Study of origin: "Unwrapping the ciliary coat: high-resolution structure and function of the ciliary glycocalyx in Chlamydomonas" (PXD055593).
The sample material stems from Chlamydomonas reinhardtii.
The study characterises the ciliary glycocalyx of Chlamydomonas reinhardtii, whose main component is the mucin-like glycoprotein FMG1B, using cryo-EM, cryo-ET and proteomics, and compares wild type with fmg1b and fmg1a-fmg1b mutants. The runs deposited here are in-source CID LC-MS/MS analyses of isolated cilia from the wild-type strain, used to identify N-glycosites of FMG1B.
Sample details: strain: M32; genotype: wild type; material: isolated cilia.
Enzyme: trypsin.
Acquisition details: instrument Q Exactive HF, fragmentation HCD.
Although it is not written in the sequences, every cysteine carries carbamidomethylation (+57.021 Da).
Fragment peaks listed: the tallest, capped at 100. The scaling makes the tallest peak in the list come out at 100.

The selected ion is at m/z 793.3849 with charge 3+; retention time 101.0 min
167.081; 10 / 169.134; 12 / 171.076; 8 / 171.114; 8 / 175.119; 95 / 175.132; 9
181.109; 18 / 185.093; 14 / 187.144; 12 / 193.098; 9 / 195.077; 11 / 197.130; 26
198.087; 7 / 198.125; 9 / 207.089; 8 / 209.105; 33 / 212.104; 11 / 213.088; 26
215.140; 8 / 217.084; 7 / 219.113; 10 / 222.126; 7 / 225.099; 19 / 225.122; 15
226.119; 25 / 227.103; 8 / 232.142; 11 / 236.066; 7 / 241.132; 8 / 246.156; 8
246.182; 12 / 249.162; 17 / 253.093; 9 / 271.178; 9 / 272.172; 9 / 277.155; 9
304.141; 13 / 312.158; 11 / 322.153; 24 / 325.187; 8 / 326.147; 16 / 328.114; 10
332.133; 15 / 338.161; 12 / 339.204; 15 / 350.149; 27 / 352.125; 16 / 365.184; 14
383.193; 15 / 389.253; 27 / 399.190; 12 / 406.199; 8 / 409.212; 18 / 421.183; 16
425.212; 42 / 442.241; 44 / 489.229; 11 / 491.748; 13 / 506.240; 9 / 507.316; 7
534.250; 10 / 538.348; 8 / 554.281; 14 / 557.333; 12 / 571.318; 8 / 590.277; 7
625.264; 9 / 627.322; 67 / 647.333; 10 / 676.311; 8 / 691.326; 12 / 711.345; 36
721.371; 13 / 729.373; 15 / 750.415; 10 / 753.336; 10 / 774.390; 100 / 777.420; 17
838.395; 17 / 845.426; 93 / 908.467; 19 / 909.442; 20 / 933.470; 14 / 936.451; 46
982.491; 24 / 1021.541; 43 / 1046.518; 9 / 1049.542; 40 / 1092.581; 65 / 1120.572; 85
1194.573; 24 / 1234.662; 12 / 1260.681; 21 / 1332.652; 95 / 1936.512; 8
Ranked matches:
#1 (-17.03)-QLGTGDRPQLAPDHAFGQPSM(+15.99)R, probability 99%
Theoretical neutral mass: 2377.1233 Da
Error: +4.0 ppm
Intensity explained: 56%
Cleavages seen: 13 of 21
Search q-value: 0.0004
Organism: Chlamydomonas reinhardtii
Fragment assignments: 175.119: y1+, 197.130: a2+, 225.122: b2+, 304.141: y2-H2O+, 322.153: y2+, 339.204: internal-PQL, 350.149: internal-PDH, 365.184: b4-H2O+, 383.193: b4+, 421.183: internal-APDH, 442.241: y4-CH4SO+, 506.240: y4+, 627.322: y6-CH4SO+, 691.326: y6+, 711.345: b7+, 774.390: y7-CH4SO+, 838.395: y7+, 845.426: y8-CH4SO+, 909.442: y8+, 936.451: b9+, 982.491: y9-CH4SO+, 1021.541: a10+, 1049.542: b10+, 1092.581: a11+, 1120.572: b11+, 1194.573: y11-CH4SO+, 1332.652: b13+